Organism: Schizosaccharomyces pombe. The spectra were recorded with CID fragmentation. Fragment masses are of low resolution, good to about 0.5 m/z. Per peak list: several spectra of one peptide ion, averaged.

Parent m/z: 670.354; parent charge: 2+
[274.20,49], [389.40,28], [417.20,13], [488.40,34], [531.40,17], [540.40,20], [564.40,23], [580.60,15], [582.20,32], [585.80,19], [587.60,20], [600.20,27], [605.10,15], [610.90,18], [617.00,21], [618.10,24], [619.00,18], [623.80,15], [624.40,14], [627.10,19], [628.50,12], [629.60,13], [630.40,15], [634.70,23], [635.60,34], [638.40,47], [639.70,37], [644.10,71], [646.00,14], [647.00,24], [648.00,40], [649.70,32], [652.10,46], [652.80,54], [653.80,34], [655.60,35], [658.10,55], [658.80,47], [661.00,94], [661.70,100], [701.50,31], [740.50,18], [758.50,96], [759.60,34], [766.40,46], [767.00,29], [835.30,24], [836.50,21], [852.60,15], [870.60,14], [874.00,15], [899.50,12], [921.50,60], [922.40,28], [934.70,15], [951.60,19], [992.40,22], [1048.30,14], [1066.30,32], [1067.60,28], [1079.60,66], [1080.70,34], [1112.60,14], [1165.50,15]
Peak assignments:
ion	m/z
y2	274.20
y3	389.40
y4	488.40
y5	587.60
y6	701.50
y7	758.50
y8	921.50
y9	992.40
y10	1079.60
y10²⁺	540.40
b5	582.20
b8	852.60
b9	951.60
b11	1165.50
y7-H2O	740.50
b5-H2O	564.40
p-H2O²⁺	661.70
y7 M+1	759.60
y8 M+1	922.40
y10 M+1	1080.70
Peptide candidates:
  LFSAYGNVVDVR, 0.99
PTMs: none
Elemental formula: C61H94N16O18
Monoisotopic mass: 1338.6932 Da
Bonds covered: 10 of 11
Protein match: U4/U6 snRNA-associated-splicing factor prp24 (prp24, Q9USY2)
Protein's organism: Schizosaccharomyces pombe
Order taken from the database: L1-F2